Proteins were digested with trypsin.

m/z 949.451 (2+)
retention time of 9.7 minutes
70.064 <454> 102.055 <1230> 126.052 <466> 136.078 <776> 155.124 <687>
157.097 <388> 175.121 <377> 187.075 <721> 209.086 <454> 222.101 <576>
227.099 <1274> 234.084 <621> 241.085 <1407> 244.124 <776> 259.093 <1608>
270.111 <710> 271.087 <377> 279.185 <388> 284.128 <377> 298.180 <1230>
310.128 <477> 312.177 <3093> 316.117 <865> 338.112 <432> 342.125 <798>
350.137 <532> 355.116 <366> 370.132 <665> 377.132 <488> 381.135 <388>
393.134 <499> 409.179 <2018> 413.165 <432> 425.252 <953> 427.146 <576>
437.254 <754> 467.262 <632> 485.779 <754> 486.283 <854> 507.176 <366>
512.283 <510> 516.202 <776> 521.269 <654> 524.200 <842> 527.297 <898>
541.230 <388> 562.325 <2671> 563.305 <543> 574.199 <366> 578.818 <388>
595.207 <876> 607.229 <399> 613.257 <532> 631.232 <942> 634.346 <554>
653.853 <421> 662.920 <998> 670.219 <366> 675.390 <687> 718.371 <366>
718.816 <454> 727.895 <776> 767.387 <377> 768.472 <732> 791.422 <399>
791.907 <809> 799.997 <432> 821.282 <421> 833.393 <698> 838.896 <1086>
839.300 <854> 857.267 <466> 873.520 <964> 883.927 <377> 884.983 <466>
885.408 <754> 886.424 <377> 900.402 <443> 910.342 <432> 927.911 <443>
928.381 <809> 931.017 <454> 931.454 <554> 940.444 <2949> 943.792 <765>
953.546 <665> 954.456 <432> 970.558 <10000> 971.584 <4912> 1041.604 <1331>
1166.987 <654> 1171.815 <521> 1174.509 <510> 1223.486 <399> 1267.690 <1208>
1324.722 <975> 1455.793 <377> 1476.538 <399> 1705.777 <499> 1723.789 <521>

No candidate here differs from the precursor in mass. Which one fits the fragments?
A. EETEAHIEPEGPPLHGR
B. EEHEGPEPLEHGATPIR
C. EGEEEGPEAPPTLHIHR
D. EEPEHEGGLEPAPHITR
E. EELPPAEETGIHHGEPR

Final answer: C, EGEEEGPEAPPTLHIHR. How many b and y ions match? 3 for A, 3 for B, 20 for C, 4 for D and 3 for E.

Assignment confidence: secure
Matched peaks: 175.121 = y1, 312.177 = y2, 425.252 = y3, 562.325 = y4, 675.390 = y5, 873.520 = y7, 970.558 = y8, 485.779 = y8²⁺, 1041.604 = y9, 1267.690 = y11, 634.346 = y11²⁺, 1324.722 = y12, 791.907 = y14²⁺, 187.075 = b2, 316.117 = b3, 574.199 = b5, 631.232 = b6, 928.381 = b9, 1223.486 = b12, 1723.789 = b16, 953.546 = y8-NH3, 512.283 = y9-H2O²⁺, 653.853 = y12-H2O²⁺, 718.371 = y13-H2O²⁺, 427.146 = b4-H2O, 839.300 = b8-H2O, 910.342 = b9-H2O, 1705.777 = b16-H2O, 102.055 = a1, 940.444 = precursor-H2O²⁺, 227.099 = int(PE), 241.085 = int(EE-H2O), 259.093 = int(EE), 284.128 = int(EGP), 413.165 = int(EEGP), 70.064 = imm(P), 486.283 = y8²⁺ 13C